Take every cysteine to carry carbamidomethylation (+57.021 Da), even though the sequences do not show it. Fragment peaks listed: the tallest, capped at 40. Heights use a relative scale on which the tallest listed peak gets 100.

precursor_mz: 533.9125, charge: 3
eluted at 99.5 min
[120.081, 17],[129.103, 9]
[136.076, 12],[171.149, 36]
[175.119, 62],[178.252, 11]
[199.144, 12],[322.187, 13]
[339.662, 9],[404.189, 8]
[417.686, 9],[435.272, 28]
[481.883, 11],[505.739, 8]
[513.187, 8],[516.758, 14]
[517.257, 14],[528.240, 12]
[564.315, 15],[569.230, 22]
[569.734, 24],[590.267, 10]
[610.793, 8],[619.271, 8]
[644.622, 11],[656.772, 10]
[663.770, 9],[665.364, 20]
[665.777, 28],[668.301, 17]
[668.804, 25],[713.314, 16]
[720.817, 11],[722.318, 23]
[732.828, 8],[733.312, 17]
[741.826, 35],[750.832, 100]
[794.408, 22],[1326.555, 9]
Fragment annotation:
y1: 175.12
y3: 404.19
y4: 590.27
y11 2+: 665.78
y12 2+: 722.32
y12 3+: 481.88
y13 2+: 750.83
y11-H2O 2+: 656.77
y12-H2O 2+: 713.31
y13-H2O 2+: 741.83
a2: 129.10
p-NH3 3+: 528.24
imm. F: 120.08
ID: VGLGLAEAFNWNDR plus a calcium ion in place of two protons (+37.947 Da), site not determined
Certainty: 40%
Other candidates: another sequence or form (confidence 60%)
Observed mass: 1598.716 Da

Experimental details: The sample material stems from Moorella thermoacetica ATCC 39073. Recorded for this sample: strain: ATCC 39073. Protease used: trypsin. Acquired on Orbitrap Fusion Lumos with HCD.